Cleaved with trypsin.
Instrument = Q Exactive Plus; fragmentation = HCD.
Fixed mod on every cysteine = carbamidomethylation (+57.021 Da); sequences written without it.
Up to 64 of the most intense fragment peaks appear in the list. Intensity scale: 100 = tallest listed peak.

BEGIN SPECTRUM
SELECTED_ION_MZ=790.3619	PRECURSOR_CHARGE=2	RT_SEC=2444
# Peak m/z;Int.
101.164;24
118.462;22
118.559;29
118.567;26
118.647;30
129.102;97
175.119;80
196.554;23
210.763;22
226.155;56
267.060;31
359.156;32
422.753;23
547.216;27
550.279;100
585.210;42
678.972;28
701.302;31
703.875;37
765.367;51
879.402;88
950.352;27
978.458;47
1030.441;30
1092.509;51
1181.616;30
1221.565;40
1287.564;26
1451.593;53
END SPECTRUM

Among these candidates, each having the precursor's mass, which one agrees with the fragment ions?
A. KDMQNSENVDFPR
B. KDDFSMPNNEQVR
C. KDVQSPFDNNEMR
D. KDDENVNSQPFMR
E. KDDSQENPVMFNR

D fits best. Count the b and y ions that match: 2 for A, 4 for B, 2 for C, 10 for D and 4 for E.

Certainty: secure
Fragment annotation:
y4	550.279
y7	879.402
y1	175.119
y12	1451.593
y6	765.367
y9	1092.509
b5-NH3	585.210
y10	1221.565
b3	359.156
b6	701.302
b9	1030.441